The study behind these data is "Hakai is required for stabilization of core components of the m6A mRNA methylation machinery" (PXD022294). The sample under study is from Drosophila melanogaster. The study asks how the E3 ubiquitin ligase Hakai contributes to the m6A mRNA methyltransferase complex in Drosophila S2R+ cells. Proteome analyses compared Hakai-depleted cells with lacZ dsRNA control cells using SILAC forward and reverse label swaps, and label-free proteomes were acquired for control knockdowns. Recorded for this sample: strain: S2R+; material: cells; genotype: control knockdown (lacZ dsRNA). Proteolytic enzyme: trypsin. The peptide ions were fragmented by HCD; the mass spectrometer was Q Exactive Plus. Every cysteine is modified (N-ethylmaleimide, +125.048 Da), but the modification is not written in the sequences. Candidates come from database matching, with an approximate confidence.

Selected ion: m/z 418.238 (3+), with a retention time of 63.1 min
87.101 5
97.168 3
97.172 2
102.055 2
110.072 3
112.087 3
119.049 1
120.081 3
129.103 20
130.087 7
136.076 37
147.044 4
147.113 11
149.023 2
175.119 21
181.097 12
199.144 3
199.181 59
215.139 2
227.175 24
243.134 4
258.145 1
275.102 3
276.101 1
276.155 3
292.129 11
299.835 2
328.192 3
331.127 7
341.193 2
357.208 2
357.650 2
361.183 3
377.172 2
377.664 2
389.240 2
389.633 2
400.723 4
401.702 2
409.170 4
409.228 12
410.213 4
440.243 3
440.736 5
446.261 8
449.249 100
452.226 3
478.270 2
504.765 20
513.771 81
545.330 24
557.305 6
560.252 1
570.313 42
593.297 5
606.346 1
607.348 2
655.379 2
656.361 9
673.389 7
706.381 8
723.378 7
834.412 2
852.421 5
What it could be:
* LLEPSRPVADR | 99%
Modifications: none
Formula: C54H93N17O17
Matched intensity: 62%
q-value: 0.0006
Protein: FI07923p (Karybeta3, Q9VN44)
Location: 872-882
Neutral mass: 1251.692 Da
Order taken from the database: P7-V8, A9-D10
Marked peaks: 102.055 (immonium E) | 112.087 (immonium R-NH3) | 175.119 (y1) | 181.097 (y3++) | 199.181 (a2) | 215.139 (int. LE-CO) | 227.175 (b2) | 243.134 (int. LE) | 299.835 (y8+++) | 341.193 (int. PSR) | 357.208 (y6++) | 361.183 (y3) | 400.723 (y7++) | 440.243 (y8-H2O++) | 440.736 (y8-NH3++) | 449.249 (y8++) | 504.765 (y9-H2O++) | 513.771 (y9++) | 557.305 (y5) | 570.313 (y10++)
Probably co-isolated: YQVGLEK, charge 2, m/z 418.73; its peaks: 147.113 (y1) | 276.155 (y2) | 292.129 (b2) | 389.240 (y3) | 446.261 (y4) | 545.330 (y5) | 673.389 (y6)